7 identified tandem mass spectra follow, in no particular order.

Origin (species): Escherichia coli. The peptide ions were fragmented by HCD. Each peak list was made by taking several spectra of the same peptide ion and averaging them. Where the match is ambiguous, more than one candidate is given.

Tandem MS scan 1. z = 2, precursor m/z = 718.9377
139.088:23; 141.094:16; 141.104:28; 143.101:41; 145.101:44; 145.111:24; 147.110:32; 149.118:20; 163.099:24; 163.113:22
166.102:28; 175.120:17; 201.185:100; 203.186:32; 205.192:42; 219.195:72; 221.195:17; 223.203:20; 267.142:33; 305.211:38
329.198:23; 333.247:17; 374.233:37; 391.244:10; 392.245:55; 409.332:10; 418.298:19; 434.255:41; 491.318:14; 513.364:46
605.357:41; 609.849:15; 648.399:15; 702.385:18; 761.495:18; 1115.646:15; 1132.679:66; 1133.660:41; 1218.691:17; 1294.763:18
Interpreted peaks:
mz,ion
175.120,y1
305.211,cleaved tag
329.198,y3
434.255,b1
648.399,a3
761.495,y4
Proposed peptide: (+304.21)-ELEK(+304.21)PGR (good, 90%)
Modified residues: an iTRAQ 8-plex tag on the N-terminus and an iTRAQ 8-plex tag on K4
Protein's organism: Escherichia coli
Residues whose order the peaks leave open: L2-E3, P5-G6

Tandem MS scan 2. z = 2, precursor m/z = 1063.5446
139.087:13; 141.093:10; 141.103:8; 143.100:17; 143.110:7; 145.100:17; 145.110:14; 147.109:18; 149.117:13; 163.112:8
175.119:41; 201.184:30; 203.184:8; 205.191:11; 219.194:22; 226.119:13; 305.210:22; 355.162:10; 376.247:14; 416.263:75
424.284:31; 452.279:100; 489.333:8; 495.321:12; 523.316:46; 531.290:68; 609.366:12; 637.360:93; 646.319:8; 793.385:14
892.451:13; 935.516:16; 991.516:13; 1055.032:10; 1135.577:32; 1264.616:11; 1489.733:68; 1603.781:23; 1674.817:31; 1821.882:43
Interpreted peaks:
mz,ion
175.119,y1
226.119,int(PQ)
305.210,cleaved tag
355.162,int(PQE)
416.263,y3
424.284,a1
452.279,b1
495.321,a2
523.316,b2
531.290,y4
609.366,a3
637.360,b3
646.319,y5
793.385,y6
892.451,y7
991.516,b6
1055.032,parent-NH3++
1135.577,b8
1264.616,y11
1489.733,y13
1603.781,y14
1674.817,y15
1821.882,b14-NH3
Proposed peptide: (+304.21)-FANPQEGSVVFDDQIR (firm, 99%)
Modified residues: an iTRAQ 8-plex tag on the N-terminus
Protein's organism: Escherichia coli
Residues whose order the peaks leave open: P4-Q5, G7-S8, Q14-I15

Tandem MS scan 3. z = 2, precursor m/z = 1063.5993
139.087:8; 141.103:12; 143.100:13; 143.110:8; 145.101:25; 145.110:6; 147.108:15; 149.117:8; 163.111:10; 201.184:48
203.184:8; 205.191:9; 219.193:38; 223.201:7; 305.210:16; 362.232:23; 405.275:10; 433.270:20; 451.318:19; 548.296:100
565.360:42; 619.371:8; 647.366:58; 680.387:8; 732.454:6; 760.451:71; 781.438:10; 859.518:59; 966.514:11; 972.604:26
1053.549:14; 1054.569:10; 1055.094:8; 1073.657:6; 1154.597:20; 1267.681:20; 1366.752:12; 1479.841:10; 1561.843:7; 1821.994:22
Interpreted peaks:
mz,ion
305.210,cleaved tag
362.232,b1
405.275,a2
433.270,b2
451.318,y1
548.296,b3
565.360,y2
619.371,a4
647.366,b4
680.387,y3
732.454,a5
760.451,b5
781.438,y4
859.518,b6
966.514,y6
972.604,b7
1053.549,y7
1054.569,y7 isotope
1055.094,parent-NH3++
1073.657,b8
1154.597,y8
1267.681,y9
1366.752,y10
1479.841,y11
1561.843,b13
Proposed peptide: (+304.21)-GADVLVLTSGQTDNK(+304.21) (firm, 99%)
Modified residues: an iTRAQ 8-plex tag on the N-terminus and an iTRAQ 8-plex tag on K15
Protein's organism: Escherichia coli
Residues whose order the peaks leave open: G10-Q11

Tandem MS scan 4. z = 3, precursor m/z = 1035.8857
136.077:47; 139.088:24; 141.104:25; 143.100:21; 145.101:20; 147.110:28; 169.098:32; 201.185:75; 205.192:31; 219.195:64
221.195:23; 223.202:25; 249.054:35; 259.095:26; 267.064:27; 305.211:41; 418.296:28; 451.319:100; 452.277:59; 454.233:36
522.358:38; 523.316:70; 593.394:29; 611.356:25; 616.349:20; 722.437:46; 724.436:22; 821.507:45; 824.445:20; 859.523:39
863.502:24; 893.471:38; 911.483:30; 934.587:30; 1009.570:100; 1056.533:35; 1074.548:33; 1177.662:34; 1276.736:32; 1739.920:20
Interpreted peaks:
mz,ion
305.211,cleaved tag
451.319,y1
452.277,b1
454.233,int(PAVAD)
522.358,y2
523.316,b2
593.394,y3
722.437,y4
821.507,y5
934.587,y6
1009.570,b6
1177.662,b8
1276.736,b9
Proposed peptide: (+304.21)-FAPLEFPAVADFEC(+57.02)TTALVEAAK(+304.21) (firm, 99%)
Modified residues: an iTRAQ 8-plex tag on the N-terminus, carbamidomethylation on C14 and an iTRAQ 8-plex tag on K23
Protein's organism: Escherichia coli
Residues whose order the peaks leave open: P3-F6, P7-A8, A10-A17

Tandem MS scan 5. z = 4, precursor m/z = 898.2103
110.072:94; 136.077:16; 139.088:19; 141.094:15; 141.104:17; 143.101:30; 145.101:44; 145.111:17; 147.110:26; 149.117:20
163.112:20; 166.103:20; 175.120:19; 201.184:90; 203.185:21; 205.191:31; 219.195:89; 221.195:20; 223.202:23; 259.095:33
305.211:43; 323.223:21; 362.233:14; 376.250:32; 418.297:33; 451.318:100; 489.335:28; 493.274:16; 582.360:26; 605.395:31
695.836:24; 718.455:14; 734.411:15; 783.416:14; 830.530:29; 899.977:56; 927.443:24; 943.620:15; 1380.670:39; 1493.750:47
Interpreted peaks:
mz,ion
305.211,cleaved tag
376.250,b1
451.318,y1
489.335,b2
582.360,y2
830.530,b5
927.443,y5
943.620,b6
Proposed peptide: (+304.21)-ALLDILADEK(+304.21)EN(+0.98)GPEDTTQDDDMK(+304.21) (good, 90%)
Modified residues: an iTRAQ 8-plex tag on the N-terminus, an iTRAQ 8-plex tag on K10, deamidation on N12 and an iTRAQ 8-plex tag on K24
Protein's organism: Escherichia coli
Residues whose order the peaks leave open: L3-I5, A7-Q19

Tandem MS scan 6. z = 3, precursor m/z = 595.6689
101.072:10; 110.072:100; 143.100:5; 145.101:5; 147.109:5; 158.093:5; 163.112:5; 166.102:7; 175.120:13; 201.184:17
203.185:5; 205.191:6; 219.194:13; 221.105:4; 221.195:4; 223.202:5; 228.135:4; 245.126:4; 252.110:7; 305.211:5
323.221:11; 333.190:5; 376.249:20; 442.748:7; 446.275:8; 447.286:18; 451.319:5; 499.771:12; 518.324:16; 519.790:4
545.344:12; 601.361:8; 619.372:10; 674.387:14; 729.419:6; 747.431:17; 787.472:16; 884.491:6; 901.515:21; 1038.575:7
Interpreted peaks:
mz,ion
101.072,immonium Q
110.072,immonium H
158.093,y1-NH3
175.120,y1
228.135,int(NL)
245.126,y2-NH3
252.110,int(HN)
305.211,cleaved tag
333.190,y3
376.249,b1
442.748,b6++
446.275,y4
447.286,b2
499.771,b7++
518.324,b3
519.790,y9++
545.344,y5
601.361,b4-H2O
619.372,b4
674.387,y6
729.419,b5-H2O
747.431,b5
787.472,y7
884.491,b6
901.515,y8
1038.575,y9
Proposed peptide: (+304.21)-AAATQHNLEVLASR (firm, 99%)
Modified residues: an iTRAQ 8-plex tag on the N-terminus
Protein's organism: Escherichia coli
Residues whose order the peaks leave open: A12-S13

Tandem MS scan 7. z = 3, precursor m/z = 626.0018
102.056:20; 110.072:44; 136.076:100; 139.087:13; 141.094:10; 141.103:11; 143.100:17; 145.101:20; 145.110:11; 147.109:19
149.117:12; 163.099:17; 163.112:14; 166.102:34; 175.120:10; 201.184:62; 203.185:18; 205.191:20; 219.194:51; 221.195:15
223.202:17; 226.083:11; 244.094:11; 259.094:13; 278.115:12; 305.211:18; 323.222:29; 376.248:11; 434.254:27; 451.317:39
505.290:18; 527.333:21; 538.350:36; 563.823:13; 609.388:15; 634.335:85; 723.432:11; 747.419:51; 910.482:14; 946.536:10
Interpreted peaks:
mz,ion
102.056,immonium E
136.076,immonium Y
226.083,int(NE-H2O)
244.094,int(NE)
278.115,int(YN)
305.211,cleaved tag
434.254,b1
451.317,y1
505.290,b2
538.350,y2
609.388,y3
634.335,b3
723.432,y4
747.419,b4
910.482,b5
Proposed peptide: (+304.21)-EAEIYNENASK(+304.21) (firm, 99%)
Modified residues: an iTRAQ 8-plex tag on the N-terminus and an iTRAQ 8-plex tag on K11
Protein's organism: Escherichia coli
Residues whose order the peaks leave open: N6-E7